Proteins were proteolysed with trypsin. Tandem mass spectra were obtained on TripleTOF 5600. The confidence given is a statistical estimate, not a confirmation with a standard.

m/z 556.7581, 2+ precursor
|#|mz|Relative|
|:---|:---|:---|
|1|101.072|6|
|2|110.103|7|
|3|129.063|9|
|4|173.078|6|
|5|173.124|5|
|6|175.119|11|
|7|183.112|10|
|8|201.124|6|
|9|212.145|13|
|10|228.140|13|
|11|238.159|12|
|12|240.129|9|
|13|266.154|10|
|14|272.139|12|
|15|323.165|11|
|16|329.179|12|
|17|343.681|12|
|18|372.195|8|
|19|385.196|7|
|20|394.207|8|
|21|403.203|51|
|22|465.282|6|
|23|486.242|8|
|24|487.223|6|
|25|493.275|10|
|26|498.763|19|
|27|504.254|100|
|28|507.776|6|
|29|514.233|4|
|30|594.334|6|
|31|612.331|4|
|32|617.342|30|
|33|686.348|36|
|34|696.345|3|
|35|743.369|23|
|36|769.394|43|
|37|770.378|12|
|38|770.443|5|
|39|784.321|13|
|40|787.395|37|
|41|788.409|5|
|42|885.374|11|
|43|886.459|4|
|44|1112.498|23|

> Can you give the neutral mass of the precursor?
The neutral mass is 1111.502 Da, from (m/z − 1.00728) × 2.

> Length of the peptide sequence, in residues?
Residues: 11.

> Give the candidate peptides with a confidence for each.
GAVTS[+79.9663]LTGGNR, 0.99

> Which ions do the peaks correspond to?
  101.07 a2+
  129.06 b2+
  175.12 y1+
  183.11 int. VT-H2O
  201.12 int. VT
  272.14 y2-NH3+
  329.18 b4+
  343.68 y7-H3PO4++
  394.21 y8-H3PO4++
  403.20 y4+
  486.24 y5-H2O+
  487.22 y5-NH3+
  504.25 y5+
  507.78 p-H3PO4++
  612.33 b7-H3PO4+
  617.34 y6+
  686.35 y7-H3PO4+
  784.32 y7+
  787.40 y8-H3PO4+
  885.37 y8+
  886.46 y9-H3PO4+
  1112.50 p+

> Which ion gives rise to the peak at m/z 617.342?
The peak at m/z 617.342 is the ion y6+, which here means the last 6 residues (LTGGNR), charge 1+.

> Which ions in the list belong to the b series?
b2 and b4.

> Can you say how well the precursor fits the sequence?
Theory gives m/z 556.7584; the error is then -0.6 ppm.